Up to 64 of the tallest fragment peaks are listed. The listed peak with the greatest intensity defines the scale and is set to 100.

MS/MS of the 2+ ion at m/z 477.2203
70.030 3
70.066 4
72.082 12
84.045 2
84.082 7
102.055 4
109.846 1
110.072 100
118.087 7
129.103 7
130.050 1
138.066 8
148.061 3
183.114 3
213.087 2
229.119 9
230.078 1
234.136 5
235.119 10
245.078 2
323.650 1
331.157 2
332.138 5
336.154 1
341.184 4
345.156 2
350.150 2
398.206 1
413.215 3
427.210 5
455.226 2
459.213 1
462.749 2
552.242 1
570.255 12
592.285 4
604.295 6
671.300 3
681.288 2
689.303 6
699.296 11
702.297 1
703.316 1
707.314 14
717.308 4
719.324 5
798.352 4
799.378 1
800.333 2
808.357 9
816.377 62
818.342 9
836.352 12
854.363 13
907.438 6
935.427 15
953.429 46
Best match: HPDKGGDEV (high, 99%)
Chemical formula: C39H60N12O16
Error: +1.1 ppm
Explained intensity: 77%
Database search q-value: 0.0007
Protein: Translocation protein SEC63 homolog (SEC63, Q9UGP8)
Protein positions: 132-140
Precursor neutral mass: 952.426 Da
Stretches of unproven order: K4-G6
What each peak is: 110.072 (H immonium); 816.377 (y8); 953.429 (p); 707.314 (b7); 836.352 (b8); 570.255 (PDKGGD internal); 72.082 (V immonium); 235.119 (b2); 818.342 (b8-H2O); 808.357 (a8); 229.119 (y2-H2O); 118.087 (y1); 84.082 (K-NH3 immonium); 689.303 (b7-H2O); 604.295 (y6); 719.324 (y7); 332.138 (b3-H2O); 592.285 (b6); 341.184 (PDK internal); 70.066 (P immonium); 102.055 (E immonium); 245.078 (DE internal); 350.150 (b3); 455.226 (PDKGG internal); 345.156 (b7-H2O++); 84.045 (E-H2O immonium); 213.087 (PD internal); 702.297 (y7-NH3); 230.078 (GGD internal); 398.206 (PDKG internal)

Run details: The origin of the sample is Homo sapiens. Conditions of this sample: extract: MHC class I immunoprecipitated peptides. Peptides analyzed as is, no protease digest. The instrument used was orbitrap.